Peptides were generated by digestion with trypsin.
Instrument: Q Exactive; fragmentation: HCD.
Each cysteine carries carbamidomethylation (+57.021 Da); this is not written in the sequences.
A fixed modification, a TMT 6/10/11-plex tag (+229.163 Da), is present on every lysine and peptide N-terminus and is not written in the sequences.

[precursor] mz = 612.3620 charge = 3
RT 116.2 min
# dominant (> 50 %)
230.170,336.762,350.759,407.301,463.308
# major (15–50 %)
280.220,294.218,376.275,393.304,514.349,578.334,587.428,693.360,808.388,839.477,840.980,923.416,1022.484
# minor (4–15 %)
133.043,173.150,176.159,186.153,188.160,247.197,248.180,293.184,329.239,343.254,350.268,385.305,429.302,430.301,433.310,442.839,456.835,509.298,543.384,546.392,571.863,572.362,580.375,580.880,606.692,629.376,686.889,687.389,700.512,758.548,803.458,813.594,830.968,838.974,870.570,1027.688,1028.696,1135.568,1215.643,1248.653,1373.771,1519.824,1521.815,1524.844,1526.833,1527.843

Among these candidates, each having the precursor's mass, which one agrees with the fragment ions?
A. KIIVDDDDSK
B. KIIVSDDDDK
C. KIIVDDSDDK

A
Matches (b and y ions) = 21 for A, 12 for B and 17 for C.

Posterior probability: 99%
Fragment assignments:
ion	m/z
tag ion	230.170
y2	463.308
b2^2	350.759
b3^2	407.301
b1^2	294.218
y1	376.275
b5^2	514.349
y3	578.334
y5	808.388
y7	1022.484
b1	587.428
y4	693.360
y6	923.416
b8^2+i	687.389
b4^2	456.835
b8^2	686.889
b7^2	629.376
b6^2+i	572.362
b6^2	571.863
b2	700.512
precursor-17^3	606.692
y8	1135.568
b3	813.594
y9	1248.653
b5+i	1028.696
b5	1027.688